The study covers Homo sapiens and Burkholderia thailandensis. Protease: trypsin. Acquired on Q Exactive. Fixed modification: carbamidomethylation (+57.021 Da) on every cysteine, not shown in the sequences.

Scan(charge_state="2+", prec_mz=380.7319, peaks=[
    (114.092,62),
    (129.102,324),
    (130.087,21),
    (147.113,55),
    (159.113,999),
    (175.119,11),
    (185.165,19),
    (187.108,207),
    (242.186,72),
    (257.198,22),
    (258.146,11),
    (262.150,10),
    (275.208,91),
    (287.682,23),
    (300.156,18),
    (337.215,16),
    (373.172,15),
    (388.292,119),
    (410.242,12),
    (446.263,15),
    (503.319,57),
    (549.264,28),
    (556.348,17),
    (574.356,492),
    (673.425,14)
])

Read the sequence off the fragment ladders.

The precursor sits at m/z 380.7319 with charge 2+, so the neutral mass is 759.449 Da.

We read the y series from the C-terminus, starting from water plus a proton (19.018):
y1 147.113: +128.095 = K
y2 275.208: +128.095 = K
y3 388.292: +113.084 = L/I
y4 503.319: +115.027 = D
y5 574.356: +71.037 = A
y6 673.425: +99.069 = V
The last y ion falls 87.03 short of MH+, which corresponds to S

b ions in order from the N-terminus, measured from a proton (1.007):
b2 187.108: +186.101 = a mass that would fit S + V
b3 258.146: +71.038 = A
b4 373.172: +115.026 = D
Taking water and the last b ion from MH+ leaves 369.27 = a stretch of undetermined residues

Spectrum assigned to SVADIKK (calc. 759.449 Da). Note that the steps do not separate L from I.

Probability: 0.99
Matched peaks: 129.102 -> y1-H2O | 130.087 -> y1-NH3 | 147.113 -> y1 | 159.113 -> a2 | 187.108 -> b2 | 242.186 -> internal IK | 257.198 -> y2-H2O | 258.146 -> b3 | 275.208 -> y2 | 287.682 -> y5 2+ | 300.156 -> internal ADI | 337.215 -> y6 2+ | 373.172 -> b4 | 388.292 -> y3 | 503.319 -> y4 | 556.348 -> y5-H2O | 574.356 -> y5 | 673.425 -> y6